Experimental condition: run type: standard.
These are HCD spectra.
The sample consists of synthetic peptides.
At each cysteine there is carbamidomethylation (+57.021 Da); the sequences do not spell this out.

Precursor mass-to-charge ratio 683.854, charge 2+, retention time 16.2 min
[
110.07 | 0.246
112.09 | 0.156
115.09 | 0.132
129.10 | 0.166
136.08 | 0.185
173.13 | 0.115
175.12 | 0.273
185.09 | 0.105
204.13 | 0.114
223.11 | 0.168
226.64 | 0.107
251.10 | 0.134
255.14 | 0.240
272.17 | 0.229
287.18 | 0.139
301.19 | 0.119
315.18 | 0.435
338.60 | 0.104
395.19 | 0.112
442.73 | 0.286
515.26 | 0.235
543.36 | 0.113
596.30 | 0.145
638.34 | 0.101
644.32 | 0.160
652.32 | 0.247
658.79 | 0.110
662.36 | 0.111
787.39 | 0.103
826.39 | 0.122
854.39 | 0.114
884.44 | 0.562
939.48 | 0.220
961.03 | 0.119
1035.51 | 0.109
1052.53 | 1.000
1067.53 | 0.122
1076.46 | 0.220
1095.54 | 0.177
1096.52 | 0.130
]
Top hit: GTRPAPGGCIQPR - 99%
Chemical formula: C56H95N21O17S; Monoisotopic mass: 1365.6936 Da; Intensity explained: 51%; Bond coverage: 6 of 12
Annotated peaks: 175.12 y1, 272.17 y2, 787.39 y7, 884.44 y8, 442.73 y8^2, 1052.53 y10, 315.18 b3, 854.39 b9, 1095.54 b11, 255.14 y2-NH3, 1035.51 y10-NH3, 596.30 y11-NH3^2, 287.18 a3, 112.09 imm R-NH3